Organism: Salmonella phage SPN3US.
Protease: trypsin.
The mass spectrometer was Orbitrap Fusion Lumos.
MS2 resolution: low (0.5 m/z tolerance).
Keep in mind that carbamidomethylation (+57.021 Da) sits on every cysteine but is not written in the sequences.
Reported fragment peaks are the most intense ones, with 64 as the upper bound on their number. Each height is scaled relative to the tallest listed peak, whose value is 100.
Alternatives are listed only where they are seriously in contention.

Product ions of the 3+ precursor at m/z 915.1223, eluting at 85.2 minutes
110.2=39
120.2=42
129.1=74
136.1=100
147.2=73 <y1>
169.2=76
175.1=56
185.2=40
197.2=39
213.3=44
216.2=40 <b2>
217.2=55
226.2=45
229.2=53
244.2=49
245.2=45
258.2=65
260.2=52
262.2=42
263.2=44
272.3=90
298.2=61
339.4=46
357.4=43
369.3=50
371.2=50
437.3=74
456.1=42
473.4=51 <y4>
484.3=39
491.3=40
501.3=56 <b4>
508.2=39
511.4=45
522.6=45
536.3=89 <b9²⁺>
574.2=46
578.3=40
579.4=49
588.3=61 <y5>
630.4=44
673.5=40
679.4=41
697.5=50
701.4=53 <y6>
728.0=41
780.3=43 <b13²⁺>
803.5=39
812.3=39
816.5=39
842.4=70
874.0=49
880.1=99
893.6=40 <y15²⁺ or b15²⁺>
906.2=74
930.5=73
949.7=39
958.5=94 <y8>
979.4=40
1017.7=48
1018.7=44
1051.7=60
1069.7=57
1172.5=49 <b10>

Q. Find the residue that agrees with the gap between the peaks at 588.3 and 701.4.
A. Subtraction gives 113.1, which matches the residue mass of leucine or isoleucine (L/I) (113.1).

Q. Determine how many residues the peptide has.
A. 23 residues.

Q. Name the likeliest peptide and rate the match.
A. TNREPVM[Oxidation]NLTEQEVQEQLDNLVK (99%)

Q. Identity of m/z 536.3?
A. m/z 536.3 is identified as b9²⁺, representing the first 9 residues (TNREPVMNL), charge 2+.